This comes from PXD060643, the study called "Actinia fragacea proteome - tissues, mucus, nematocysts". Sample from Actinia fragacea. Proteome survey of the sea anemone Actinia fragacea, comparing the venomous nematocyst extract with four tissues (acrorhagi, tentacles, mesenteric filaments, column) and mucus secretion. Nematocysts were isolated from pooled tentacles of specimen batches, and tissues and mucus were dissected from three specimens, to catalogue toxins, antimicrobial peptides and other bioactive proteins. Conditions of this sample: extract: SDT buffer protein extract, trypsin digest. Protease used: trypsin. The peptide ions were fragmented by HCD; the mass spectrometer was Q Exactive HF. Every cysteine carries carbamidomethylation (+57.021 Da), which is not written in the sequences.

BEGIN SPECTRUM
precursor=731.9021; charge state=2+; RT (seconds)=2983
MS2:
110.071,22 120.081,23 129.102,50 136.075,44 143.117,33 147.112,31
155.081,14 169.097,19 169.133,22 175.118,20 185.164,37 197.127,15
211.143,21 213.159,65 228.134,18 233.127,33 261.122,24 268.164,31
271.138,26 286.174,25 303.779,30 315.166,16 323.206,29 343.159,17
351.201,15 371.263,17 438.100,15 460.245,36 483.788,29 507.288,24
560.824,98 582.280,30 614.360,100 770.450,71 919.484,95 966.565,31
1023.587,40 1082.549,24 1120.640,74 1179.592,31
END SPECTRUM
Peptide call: GIGDPGPVGVP[+15.9949]GIVGR, 35% / something unlisted, 65%
Observed mass: 1461.790 Da
Annotated peaks: {"a2": 143.117, "y1": 175.118, "b3": 228.134, "a4": 315.166, "b4": 343.159, "PGPV internal": 351.201, "y10++": 483.788, "PGPVGV internal": 507.288, "y12++": 560.824, "y6": 614.360, "y8": 770.450, "y10": 966.565, "y11": 1023.587, "y12": 1120.640}